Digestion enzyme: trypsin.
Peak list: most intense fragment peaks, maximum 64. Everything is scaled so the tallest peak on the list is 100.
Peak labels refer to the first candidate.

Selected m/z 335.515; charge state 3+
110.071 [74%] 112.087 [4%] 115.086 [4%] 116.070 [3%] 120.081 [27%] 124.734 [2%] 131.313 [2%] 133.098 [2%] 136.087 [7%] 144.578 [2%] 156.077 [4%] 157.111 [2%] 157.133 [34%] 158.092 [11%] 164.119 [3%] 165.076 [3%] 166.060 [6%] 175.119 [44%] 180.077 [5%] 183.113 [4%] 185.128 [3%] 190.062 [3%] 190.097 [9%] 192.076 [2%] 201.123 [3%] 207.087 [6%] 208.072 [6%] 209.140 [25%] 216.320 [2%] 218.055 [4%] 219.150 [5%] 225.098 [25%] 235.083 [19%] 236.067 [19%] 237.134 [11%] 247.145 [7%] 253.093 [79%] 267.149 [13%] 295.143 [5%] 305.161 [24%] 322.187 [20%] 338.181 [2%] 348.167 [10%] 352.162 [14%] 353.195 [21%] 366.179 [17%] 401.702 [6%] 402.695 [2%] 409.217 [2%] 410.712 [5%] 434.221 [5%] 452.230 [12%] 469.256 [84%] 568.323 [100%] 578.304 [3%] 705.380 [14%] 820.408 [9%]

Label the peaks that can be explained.
110.071: imm(H) | 112.087: imm(R-NH3) | 120.081: imm(F) | 157.133: a2 | 158.092: y1-NH3 | 175.119: y1 | 185.128: b2 | 209.140: int HV-CO | 219.150: int VF-CO | 225.098: int DH-CO | 237.134: int HV | 247.145: int VF | 253.093: int DH | 267.149: int FF-CO | 295.143: int FF | 305.161: y2-NH3 | 322.187: y2 | 352.162: int DHV | 353.195: y5²⁺ | 366.179: int LDH | 401.702: y6-H2O²⁺ | 410.712: y6²⁺ | 452.230: y3-NH3 | 469.256: y3 | 568.323: y4 | 705.380: y5 | 820.408: y6

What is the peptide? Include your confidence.
ALDHVFFR
P(correct): 99%

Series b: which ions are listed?
b2.

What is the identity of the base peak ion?
The peak at m/z 568.323 is y4: the last 4 residues (VFFR), charge 1+.

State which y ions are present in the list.
y1, y2, y3, y4, y5 and y6.

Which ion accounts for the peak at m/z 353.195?
The ion y5²⁺ gives the peak at m/z 353.195; it corresponds to the last 5 residues (HVFFR), charge 2+.